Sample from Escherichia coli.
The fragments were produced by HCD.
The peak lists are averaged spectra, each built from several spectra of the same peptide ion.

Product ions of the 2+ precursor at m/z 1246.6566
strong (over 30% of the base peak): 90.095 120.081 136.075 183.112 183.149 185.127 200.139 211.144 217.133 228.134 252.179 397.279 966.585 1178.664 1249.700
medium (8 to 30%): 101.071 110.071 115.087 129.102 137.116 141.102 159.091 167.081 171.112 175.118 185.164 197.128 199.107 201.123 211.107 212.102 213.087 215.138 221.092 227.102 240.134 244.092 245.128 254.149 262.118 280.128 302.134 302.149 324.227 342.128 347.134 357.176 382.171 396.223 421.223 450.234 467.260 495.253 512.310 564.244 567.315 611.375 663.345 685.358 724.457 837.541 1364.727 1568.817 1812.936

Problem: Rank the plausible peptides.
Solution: LNIGNPAPFGFDAPDEILVDVIR[Label:13C(6)15N(4)] (confidence 0.99)

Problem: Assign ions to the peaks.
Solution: 228.134 b2; 397.279 y3; 185.127 y1; 120.081 imm F; 1249.700 y11; 1178.664 y10; 966.585 y8; 200.139 a2; 564.244 PFGFD internal; 302.149 PFG internal; 342.128 PDE internal; 495.253 b5-NH3; 512.310 y4; 724.457 y6; 1812.936 y16; 837.541 y7; 211.107 b2-NH3; 1364.727 y12; 663.345 b7-NH3; 611.375 y5; 1568.817 y14

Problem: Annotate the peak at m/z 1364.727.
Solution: That's y12 at m/z 1364.727, in other words the last 12 residues (DAPDEILVDVIR), charge 1+.

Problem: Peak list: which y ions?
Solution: y1, y3, y4, y5, y6, y7, y8, y10, y11, y12, y14 and y16.

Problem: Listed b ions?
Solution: b2.